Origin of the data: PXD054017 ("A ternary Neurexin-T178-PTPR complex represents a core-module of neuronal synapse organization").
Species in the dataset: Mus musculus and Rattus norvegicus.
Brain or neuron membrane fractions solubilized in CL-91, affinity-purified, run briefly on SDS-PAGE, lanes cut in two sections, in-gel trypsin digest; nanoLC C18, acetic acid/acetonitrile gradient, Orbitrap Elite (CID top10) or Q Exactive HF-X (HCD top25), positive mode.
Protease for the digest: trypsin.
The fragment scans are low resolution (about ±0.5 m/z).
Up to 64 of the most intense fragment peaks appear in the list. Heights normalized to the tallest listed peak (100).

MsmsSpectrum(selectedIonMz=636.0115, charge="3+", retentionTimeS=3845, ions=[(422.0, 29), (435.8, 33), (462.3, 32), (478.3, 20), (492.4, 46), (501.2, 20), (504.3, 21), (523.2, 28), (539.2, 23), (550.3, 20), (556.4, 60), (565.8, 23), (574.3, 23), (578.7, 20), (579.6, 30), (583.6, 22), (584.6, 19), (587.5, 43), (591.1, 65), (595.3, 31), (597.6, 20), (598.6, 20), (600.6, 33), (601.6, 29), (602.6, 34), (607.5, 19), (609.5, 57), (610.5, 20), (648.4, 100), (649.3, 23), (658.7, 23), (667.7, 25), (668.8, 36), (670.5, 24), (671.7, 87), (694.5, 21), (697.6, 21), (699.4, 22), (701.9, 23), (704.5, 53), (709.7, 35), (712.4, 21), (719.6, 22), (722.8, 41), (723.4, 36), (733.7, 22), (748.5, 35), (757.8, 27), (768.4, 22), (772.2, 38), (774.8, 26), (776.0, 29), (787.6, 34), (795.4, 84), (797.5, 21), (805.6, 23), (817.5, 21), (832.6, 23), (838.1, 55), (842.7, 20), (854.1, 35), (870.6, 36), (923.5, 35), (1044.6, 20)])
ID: unassigned
Neutral mass: 1905.013 Da